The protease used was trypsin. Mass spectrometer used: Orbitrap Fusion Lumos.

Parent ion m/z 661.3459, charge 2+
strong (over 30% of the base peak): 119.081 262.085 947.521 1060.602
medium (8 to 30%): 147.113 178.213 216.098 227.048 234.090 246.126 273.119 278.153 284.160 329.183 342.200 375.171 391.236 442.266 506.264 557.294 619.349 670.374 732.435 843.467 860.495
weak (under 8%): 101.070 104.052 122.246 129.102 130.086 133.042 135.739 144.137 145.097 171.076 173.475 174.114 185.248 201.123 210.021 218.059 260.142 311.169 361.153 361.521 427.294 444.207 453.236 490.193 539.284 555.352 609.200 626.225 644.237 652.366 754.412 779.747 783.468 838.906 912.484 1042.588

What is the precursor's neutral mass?
With 1.00728 as the proton mass, (m/z − 1.00728) × 2 = 1320.677 Da.

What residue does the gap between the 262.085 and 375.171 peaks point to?
gap=113.086; residue=leucine or isoleucine (L/I); residue mass=113.084

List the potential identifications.
TC[Carbamidomethyl]LSQLLDIMK
Confidence: firm

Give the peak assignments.
101.070 Imm-Q, 104.052 Imm-M, 129.102 y1-H2O+, 130.086 y1-NH3+, 133.042 Imm-C(cam), 147.113 y1+, 201.123 internal LS, 216.098 internal SQ, 234.090 a2+, 260.142 y2-H2O+, 262.085 b2+, 278.153 y2+, 311.169 internal LSQ-H2O, 329.183 internal LSQ, 342.200 internal LLD, 361.153 internal C[Carbamidomethyl]LS, 375.171 b3+, 391.236 y3+, 442.266 internal LSQL, 506.264 y4+, 619.349 y5+, 732.435 y6+, 843.467 y7-NH3+, 860.495 y7+, 947.521 y8+, 1042.588 y9-H2O+, 1060.602 y9+

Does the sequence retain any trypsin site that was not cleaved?
Missed sites: 0.

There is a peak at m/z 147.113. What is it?
m/z: 147.113 | Ion: y1+ | Description: the last residue (K), charge 1+

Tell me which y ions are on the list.
y1, y2, y3, y4, y5, y6, y7, y8 and y9.